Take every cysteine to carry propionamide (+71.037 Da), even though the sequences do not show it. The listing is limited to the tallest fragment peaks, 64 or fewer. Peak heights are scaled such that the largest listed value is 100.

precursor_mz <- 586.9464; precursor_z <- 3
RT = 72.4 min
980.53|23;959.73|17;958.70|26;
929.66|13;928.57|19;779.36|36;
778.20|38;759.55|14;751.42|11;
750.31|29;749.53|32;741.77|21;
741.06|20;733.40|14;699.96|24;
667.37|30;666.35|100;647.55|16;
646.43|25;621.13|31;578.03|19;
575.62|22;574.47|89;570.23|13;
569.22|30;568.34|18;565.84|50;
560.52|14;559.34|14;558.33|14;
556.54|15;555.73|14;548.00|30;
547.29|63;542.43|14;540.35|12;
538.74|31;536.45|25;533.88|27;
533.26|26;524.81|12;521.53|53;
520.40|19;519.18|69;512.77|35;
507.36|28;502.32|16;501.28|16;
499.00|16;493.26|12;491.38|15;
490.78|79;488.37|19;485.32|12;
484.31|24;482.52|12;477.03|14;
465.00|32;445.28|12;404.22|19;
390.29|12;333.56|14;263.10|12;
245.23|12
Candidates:
  FIQHYYQLFDNDR (favoured)
Observed mass: 1757.817 Da
Peaks accounted for:
980.53|23 b7;959.73|17 unknown;958.70|26 unknown;
929.66|13 unknown;928.57|19 unknown;779.36|36 unknown;
778.20|38 unknown;759.55|14 unknown;751.42|11 unknown;
750.31|29 unknown;749.53|32 unknown;741.77|21 unknown;
741.06|20 unknown;733.40|14 unknown;699.96|24 unknown;
667.37|30 y5+i;666.35|100 y5;647.55|16 unknown;
646.43|25 unknown;621.13|31 b9²⁺;578.03|19 unknown;
575.62|22 unknown;574.47|89 unknown;570.23|13 unknown;
569.22|30 unknown;568.34|18 unknown;565.84|50 unknown;
560.52|14 unknown;559.34|14 unknown;558.33|14 unknown;
556.54|15 unknown;555.73|14 unknown;548.00|30 unknown;
547.29|63 b8²⁺;542.43|14 unknown;540.35|12 unknown;
538.74|31 unknown;536.45|25 unknown;533.88|27 unknown;
533.26|26 unknown;524.81|12 unknown;521.53|53 unknown;
520.40|19 unknown;519.18|69 y4;512.77|35 unknown;
507.36|28 unknown;502.32|16 unknown;501.28|16 unknown;
499.00|16 unknown;493.26|12 unknown;491.38|15 unknown;
490.78|79 b7²⁺;488.37|19 unknown;485.32|12 unknown;
484.31|24 unknown;482.52|12 unknown;477.03|14 unknown;
465.00|32 unknown;445.28|12 unknown;404.22|19 y3;
390.29|12 y6²⁺;333.56|14 unknown;263.10|12 unknown;
245.23|12 unknown

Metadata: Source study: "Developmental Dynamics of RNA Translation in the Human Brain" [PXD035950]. Species of origin: Homo sapiens. Sample conditions: material: neurons. The digestion used trypsin. The measurements used LTQ Orbitrap Velos as the mass spectrometer and CID for fragmentation. Low-resolution MS/MS; allow 0.5 m/z on fragment masses.